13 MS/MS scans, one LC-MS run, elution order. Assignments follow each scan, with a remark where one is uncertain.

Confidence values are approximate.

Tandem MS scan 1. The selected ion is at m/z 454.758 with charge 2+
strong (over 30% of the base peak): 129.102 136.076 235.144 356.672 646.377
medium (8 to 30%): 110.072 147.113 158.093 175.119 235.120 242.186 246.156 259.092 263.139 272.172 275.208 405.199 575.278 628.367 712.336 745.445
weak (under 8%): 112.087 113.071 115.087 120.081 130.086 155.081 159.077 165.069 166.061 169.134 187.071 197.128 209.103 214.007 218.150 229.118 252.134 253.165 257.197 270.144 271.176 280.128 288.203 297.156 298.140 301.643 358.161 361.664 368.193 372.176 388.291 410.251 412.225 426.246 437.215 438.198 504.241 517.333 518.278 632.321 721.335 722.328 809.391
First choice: YVEEIKK
Conf.: 95%
Also possible: none close
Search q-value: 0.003
Fragment ions:
* 129.102 = y1-H2O
* 130.086 = y1-NH3
* 136.076 = immonium Y
* 147.113 = y1
* 229.118 = int VE
* 235.144 = a2
* 242.186 = int IK
* 257.197 = y2-H2O
* 259.092 = int EE
* 263.139 = b2
* 275.208 = y2
* 358.161 = int VEE
* 372.176 = int EEI
* 388.291 = y3
* 517.333 = y4
* 628.367 = y5-H2O
* 646.377 = y5
* 745.445 = y6

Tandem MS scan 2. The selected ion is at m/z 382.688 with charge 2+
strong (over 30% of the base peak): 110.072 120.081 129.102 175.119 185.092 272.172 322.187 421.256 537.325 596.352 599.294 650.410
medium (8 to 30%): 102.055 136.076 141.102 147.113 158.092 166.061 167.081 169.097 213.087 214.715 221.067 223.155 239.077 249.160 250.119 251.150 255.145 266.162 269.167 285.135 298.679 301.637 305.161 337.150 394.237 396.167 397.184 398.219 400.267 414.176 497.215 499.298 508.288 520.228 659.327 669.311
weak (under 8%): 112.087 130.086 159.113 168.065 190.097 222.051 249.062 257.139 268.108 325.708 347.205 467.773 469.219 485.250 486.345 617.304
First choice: none found

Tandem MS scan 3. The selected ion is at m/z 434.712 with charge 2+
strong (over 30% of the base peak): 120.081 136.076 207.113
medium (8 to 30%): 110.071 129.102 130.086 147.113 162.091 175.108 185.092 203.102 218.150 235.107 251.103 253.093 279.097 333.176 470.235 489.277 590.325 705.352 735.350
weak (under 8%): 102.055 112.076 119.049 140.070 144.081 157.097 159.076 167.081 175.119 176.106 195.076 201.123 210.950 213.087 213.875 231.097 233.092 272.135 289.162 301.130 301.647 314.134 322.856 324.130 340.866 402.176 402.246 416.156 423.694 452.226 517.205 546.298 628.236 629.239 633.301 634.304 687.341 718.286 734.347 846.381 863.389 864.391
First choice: YDTSLNR
Conf.: 95%
Also possible: none close
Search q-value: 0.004
Fragment ions:
* 136.076 = immonium Y
* 175.119 = y1
* 251.103 = a2
* 272.135 = y2-NH3
* 279.097 = b2
* 289.162 = y2
* 402.246 = y3
* 489.277 = y4
* 590.325 = y5
* 687.341 = y6-H2O
* 705.352 = y6
Likely also present: SFTTETYHDAK (3+, m/z 433.87): y1 147.113, y2 218.150, b2 235.107, y3 333.176, y4 470.235, y5 633.301, y6 734.347, y7 863.389

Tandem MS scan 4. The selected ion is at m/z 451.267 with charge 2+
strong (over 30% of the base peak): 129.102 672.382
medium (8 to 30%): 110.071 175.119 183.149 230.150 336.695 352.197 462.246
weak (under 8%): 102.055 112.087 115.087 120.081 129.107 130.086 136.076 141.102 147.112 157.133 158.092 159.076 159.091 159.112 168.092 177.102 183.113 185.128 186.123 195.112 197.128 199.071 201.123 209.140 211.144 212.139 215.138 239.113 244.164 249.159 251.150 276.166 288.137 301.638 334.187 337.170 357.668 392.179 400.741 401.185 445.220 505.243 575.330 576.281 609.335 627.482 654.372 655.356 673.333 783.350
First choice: TKPIWTR
Conf.: 95%
Also possible: none close
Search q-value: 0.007
Fragment ions:
* 112.087 = immonium R-NH3
* 158.092 = y1-NH3
* 159.091 = immonium W
* 175.119 = y1
* 183.149 = int PI-CO
* 211.144 = int PI
* 212.139 = b2-H2O
* 230.150 = b2
* 276.166 = y2
* 288.137 = int WT
* 336.695 = y5^2+
* 400.741 = y6^2+
* 445.220 = y3-NH3
* 462.246 = y3
* 575.330 = y4
* 609.335 = b5-NH3
* 654.372 = y5-H2O
* 655.356 = y5-NH3
* 672.382 = y5

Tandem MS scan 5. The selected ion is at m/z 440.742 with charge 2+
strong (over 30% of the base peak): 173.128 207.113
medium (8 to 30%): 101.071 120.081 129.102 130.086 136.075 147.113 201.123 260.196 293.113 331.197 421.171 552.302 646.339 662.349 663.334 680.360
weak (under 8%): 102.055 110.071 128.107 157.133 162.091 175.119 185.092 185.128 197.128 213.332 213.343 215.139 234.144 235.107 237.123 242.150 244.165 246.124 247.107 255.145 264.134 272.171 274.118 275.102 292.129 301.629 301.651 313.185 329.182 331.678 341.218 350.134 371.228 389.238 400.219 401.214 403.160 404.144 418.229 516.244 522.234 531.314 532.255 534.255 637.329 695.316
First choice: SLQYEIK
Conf.: 90%
Also possible: none close
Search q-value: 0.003
Fragment ions:
* 101.071 = immonium Q
* 102.055 = immonium E
* 129.102 = y1-H2O
* 130.086 = y1-NH3
* 136.075 = immonium Y
* 147.113 = y1
* 173.128 = a2
* 201.123 = b2
* 242.150 = int LQ
* 260.196 = y2
* 264.134 = int QY-CO
* 275.102 = int YE-H2O
* 292.129 = int QY
* 293.113 = int YE
* 329.182 = b3
* 331.678 = y5-H2O^2+
* 371.228 = y3-H2O
* 389.238 = y3
* 403.160 = int QYE-H2O
* 421.171 = int QYE
* 534.255 = int LQYE
* 552.302 = y4
* 662.349 = y5-H2O
* 663.334 = y5-NH3
* 680.360 = y5

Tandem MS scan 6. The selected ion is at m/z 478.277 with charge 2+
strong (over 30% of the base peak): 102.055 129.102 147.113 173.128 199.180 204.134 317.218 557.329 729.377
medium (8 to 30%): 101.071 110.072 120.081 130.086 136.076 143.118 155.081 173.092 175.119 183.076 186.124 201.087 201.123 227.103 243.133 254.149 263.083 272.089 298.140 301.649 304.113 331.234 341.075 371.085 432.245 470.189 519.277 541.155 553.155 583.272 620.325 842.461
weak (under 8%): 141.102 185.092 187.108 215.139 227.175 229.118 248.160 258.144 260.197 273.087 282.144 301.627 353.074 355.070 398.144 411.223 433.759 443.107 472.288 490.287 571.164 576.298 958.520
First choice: ILGDPEALK
Conf.: 90%
Also possible: none close
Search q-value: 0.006
Fragment ions:
* 102.055 = immonium E
* 129.102 = y1-H2O
* 130.086 = y1-NH3
* 147.113 = y1
* 199.180 = a2
* 227.175 = b2
* 260.197 = y2
* 298.140 = int PEA
* 331.234 = y3
* 411.223 = int PEAL
* 557.329 = y5
* 729.377 = y7
* 842.461 = y8

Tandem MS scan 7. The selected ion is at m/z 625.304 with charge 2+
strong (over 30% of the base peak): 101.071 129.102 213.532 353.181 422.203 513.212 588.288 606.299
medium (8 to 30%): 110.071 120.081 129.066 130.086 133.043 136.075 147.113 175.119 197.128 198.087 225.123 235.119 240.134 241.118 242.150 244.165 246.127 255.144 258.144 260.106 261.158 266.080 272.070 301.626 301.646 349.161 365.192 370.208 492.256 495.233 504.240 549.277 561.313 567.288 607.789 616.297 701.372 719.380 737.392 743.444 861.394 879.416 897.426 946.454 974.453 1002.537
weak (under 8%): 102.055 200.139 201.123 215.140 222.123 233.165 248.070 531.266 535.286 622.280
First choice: not identified

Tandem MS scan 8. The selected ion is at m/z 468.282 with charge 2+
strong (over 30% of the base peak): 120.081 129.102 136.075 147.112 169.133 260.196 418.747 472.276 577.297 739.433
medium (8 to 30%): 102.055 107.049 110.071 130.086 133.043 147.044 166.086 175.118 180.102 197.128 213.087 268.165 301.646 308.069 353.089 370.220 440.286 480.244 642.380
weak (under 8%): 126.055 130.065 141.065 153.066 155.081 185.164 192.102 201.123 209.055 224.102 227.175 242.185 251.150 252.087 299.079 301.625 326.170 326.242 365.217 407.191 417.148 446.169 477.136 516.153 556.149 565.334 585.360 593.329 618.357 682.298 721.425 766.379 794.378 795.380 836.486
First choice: VPPGLPDLK
Conf.: 98%
Also possible: none close
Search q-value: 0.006 | Species: Xenopus laevis
Fragment ions:
* 129.102 = y1-H2O
* 130.086 = y1-NH3
* 147.112 = y1
* 155.081 = int PG
* 169.133 = a2
* 197.128 = b2
* 213.087 = int PD
* 242.185 = y2-H2O
* 260.196 = y2
* 268.165 = int PGL
* 326.170 = int LPD
* 365.217 = int PPGL
* 370.220 = y7^2+
* 418.747 = y8^2+
* 472.276 = y4
* 480.244 = int PGLPD
* 577.297 = int PPGLPD
* 585.360 = y5
* 593.329 = int PGLPDL
* 642.380 = y6
* 721.425 = y7-H2O
* 739.433 = y7
* 836.486 = y8

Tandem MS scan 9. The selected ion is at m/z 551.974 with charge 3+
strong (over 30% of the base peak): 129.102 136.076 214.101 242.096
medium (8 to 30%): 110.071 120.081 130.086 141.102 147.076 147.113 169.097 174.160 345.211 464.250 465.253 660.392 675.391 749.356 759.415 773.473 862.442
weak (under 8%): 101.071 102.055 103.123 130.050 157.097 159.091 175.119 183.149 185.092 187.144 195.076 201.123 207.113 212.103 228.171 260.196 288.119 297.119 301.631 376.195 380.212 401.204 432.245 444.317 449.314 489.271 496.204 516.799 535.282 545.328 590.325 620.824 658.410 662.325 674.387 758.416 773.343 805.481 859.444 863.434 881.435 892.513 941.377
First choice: VKPAPDDGTLSEALLK
Conf.: 90%
Also possible: none close
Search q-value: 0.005
Fragment ions:
* 102.055 = immonium E
* 129.102 = y1-H2O
* 130.086 = y1-NH3
* 147.113 = y1
* 187.144 = y3^2+
* 228.171 = b2
* 260.196 = y2
* 444.317 = y4
* 590.325 = b6-H2O
* 620.824 = y12-H2O^2+
* 660.392 = y6
* 773.473 = y7
* 881.435 = b9

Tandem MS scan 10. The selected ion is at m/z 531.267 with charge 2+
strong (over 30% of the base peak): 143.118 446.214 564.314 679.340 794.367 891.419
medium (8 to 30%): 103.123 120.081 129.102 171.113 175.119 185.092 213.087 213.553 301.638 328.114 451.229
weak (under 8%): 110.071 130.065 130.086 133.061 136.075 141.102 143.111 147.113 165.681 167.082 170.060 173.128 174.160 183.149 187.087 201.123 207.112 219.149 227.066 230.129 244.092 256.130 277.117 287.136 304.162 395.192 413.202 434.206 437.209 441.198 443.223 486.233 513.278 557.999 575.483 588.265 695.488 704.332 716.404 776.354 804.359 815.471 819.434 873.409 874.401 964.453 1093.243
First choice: GIPDDLFER
Conf.: 99%
Also possible: none close
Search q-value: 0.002 | Species: Xenopus laevis
Fragment ions:
* 120.081 = immonium F
* 143.118 = a2
* 171.113 = b2
* 175.119 = y1
* 185.092 = int PD-CO
* 213.087 = int PD
* 277.117 = int FE
* 287.136 = y2-NH3
* 304.162 = y2
* 328.114 = int PDD
* 434.206 = y3-NH3
* 437.209 = y7-H2O^2+
* 441.198 = int IPDD
* 446.214 = y7^2+
* 451.229 = y3
* 564.314 = y4
* 588.265 = int PDDLF
* 679.340 = y5
* 776.354 = y6-H2O
* 794.367 = y6
* 873.409 = y7-H2O
* 874.401 = y7-NH3
* 891.419 = y7

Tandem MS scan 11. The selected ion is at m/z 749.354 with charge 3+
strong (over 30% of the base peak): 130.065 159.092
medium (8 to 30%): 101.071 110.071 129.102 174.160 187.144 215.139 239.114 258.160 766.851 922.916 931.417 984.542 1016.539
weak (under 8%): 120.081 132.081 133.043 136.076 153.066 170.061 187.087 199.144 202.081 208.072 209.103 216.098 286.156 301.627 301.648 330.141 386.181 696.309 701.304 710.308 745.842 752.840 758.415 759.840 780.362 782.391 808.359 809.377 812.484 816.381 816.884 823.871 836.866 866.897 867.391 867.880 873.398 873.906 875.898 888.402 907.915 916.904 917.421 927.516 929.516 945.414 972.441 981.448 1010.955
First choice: no confident match

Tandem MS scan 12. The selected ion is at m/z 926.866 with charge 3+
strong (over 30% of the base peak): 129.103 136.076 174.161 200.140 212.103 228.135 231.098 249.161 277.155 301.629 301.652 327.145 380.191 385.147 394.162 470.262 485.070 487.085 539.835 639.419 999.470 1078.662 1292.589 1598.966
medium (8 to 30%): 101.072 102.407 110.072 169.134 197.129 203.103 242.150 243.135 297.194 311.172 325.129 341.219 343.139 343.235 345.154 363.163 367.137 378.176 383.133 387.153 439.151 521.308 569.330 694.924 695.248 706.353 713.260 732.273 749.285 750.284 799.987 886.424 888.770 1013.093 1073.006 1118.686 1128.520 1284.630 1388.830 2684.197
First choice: NLLEVQGPETVPLPNVPAASLPAKPVK
Conf.: 90%
Also possible: none close
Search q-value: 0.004
Fragment ions:
* 101.072 = immonium Q
* 129.103 = y1-H2O
* 200.140 = a2
* 228.135 = b2
* 297.194 = int PAK
* 311.172 = int PNV
* 341.219 = b3
* 343.235 = y3
* 470.262 = b4
* 521.308 = int PLPNV
* 539.835 = y11^2+
* 569.330 = b5
* 639.419 = y6
* 694.924 = y14^2+
* 799.987 = y16^2+
* 1013.093 = y20^2+
* 1078.662 = y11
* 1388.830 = y14
* 1598.966 = y16

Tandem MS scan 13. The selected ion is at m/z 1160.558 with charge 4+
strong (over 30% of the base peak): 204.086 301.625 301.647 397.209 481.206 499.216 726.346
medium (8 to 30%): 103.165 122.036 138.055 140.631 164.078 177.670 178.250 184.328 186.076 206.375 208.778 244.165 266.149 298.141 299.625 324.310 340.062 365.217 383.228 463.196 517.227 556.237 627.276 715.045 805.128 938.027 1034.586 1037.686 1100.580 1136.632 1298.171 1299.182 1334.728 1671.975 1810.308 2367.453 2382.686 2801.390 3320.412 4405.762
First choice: none found

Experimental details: Species sampled: Xenopus laevis. Stage NF60 calvaria cleaned with collagenase/trypsin and dried, chondroitinase-treated, then extracted sequentially with 4 M guanidine (E1) and 0.5 M EDTA (E2). SP3 cleanup and trypsin digestion, reversed-phase nanoLC on UltiMate 3000 with Q Exactive HF-X, HCD. Experimental condition: material: calvaria bone (frontoparietal); time: stage NF60 (metamorphic tadpole). The enzyme used for digestion was trypsin. Acquired on Q Exactive HF-X with HCD.